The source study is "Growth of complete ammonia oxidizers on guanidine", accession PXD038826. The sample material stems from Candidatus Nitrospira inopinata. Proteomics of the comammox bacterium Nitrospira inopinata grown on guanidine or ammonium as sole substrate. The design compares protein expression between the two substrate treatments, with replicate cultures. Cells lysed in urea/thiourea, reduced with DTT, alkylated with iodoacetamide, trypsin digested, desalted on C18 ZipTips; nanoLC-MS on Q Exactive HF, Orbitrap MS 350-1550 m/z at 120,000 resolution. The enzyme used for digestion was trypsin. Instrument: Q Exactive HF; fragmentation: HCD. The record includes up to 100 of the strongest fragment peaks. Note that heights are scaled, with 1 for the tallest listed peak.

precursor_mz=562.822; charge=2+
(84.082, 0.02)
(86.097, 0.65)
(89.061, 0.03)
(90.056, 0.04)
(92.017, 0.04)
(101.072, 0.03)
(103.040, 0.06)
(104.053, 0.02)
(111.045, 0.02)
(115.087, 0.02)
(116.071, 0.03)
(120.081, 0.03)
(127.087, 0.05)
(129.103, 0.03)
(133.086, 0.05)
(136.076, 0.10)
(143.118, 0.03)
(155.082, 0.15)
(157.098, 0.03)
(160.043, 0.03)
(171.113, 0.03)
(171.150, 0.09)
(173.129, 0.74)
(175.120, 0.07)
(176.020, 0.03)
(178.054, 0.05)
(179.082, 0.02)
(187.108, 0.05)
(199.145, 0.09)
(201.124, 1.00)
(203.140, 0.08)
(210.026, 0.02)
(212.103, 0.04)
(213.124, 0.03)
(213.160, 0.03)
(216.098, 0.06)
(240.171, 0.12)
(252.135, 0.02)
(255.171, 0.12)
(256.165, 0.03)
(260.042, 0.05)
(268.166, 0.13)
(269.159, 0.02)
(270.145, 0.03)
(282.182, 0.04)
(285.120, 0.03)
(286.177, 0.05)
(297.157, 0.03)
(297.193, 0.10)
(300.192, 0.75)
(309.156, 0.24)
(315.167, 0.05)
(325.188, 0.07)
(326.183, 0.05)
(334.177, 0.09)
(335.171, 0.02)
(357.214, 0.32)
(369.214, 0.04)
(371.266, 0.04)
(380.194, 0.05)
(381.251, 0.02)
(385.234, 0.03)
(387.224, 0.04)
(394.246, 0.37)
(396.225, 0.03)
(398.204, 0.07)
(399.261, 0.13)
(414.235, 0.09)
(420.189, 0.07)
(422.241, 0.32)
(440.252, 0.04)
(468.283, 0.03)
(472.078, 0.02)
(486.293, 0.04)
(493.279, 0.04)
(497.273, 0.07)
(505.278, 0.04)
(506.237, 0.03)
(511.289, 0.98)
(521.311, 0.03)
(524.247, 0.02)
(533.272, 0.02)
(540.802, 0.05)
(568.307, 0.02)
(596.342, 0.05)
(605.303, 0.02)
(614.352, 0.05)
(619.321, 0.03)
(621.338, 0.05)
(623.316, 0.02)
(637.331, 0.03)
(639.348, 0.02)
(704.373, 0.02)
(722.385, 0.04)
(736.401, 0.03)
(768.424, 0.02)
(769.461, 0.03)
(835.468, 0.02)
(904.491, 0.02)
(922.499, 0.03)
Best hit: SLVVSQPGPGIA
Assignment confidence: secure, 99%
Calculated monoisotopic mass: 1123.6237 Da
Backbone bonds with an ion: 9 of 11
Protein match: Putative Efflux transporter, membrane fusion protein (NITINOP_0488, A0A0S4KQK5)
Location: 12-23
Organism: Candidatus Nitrospira
Termini: one end was not made by the enzyme
Assignments: 90.056 [y1] | 203.140 [y2] | 357.214 [y4] | 414.235 [y5] | 511.289 [y6] | 639.348 [y7] | 201.124 [b2] | 300.192 [b3] | 399.261 [b4] | 486.293 [b5] | 614.352 [b6] | 768.424 [b8] | 922.499 [b10] | 282.182 [b3-H2O] | 381.251 [b4-H2O] | 468.283 [b5-H2O] | 596.342 [b6-H2O] | 904.491 [b10-H2O] | 173.129 [a2] | 371.266 [a4] | 127.087 [int(PG-CO)] | 143.118 [int(GI-CO)] | 155.082 [int(PG)] | 171.113 [int(GI)] | 171.150 [int(VV-CO)] | 187.108 [int(VS)] | 199.145 [int(VV)] | 212.103 [int(GPG)] | 213.160 [int(LV)] | 216.098 [int(SQ)] | 252.135 [int(PGP)] | 268.166 [int(PGI)] | 286.177 [int(VVS)] | 297.157 [int(VSQ-H2O)] | 309.156 [int(PGPG)] | 315.167 [int(VSQ)] | 325.188 [int(GPGI)] | 380.194 [int(QPGP)] | 422.241 [int(PGPGI)] | 86.097 [Imm-L/I] | 101.072 [Imm-Q]